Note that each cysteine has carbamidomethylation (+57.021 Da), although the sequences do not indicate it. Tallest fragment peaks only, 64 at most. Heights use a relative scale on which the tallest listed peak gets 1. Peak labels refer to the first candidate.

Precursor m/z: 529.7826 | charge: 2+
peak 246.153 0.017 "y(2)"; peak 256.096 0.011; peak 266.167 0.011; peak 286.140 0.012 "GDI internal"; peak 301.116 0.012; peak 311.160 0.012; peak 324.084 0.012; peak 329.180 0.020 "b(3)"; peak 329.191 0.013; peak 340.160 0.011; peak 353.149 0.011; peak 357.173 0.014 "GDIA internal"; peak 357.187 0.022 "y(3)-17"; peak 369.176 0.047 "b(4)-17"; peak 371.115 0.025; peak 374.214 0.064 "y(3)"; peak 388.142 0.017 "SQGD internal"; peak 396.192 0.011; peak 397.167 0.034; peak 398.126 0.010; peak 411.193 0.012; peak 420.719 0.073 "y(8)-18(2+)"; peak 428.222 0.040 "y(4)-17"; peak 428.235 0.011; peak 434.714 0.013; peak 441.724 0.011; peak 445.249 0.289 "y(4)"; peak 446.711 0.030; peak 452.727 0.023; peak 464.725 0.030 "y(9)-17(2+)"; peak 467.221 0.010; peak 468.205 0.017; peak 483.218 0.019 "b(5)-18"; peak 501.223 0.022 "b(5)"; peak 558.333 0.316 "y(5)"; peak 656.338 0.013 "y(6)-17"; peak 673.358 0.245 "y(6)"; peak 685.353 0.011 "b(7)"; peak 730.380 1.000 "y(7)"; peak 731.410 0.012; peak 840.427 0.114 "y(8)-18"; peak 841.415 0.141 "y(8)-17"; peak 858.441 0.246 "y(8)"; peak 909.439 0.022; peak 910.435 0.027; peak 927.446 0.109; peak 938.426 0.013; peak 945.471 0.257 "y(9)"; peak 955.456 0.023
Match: LSQGDIAQAR, 99%
Calculated mass: 1057.5516 Da
Precursor error: -0.9 ppm
Share of listed intensity explained: 86%
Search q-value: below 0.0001
Protein match: Metalloendopeptidase (TLL2, F1MF35)
Protein's organism: Bos taurus
Neutral mass: 1057.551 Da
Residues the ladder does not order: A9-R10

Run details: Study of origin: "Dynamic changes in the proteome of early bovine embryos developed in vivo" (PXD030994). organism=Bos taurus. The study follows proteome changes across preimplantation development of bovine embryos produced in vivo in superovulated, inseminated donor cows. Pools of embryos at successive stages (8-12 cell, morula, compact morula, blastocyst in these runs) were compared by label-free spectral counting, with pairwise comparisons between consecutive stages. The sample: strain: Holstein (donor dams); material: pooled embryos; setting: developed in vivo; time: 8-12 cell stage. The peptides come from proteins digested with trypsin. These spectra were measured on timsTOF Pro.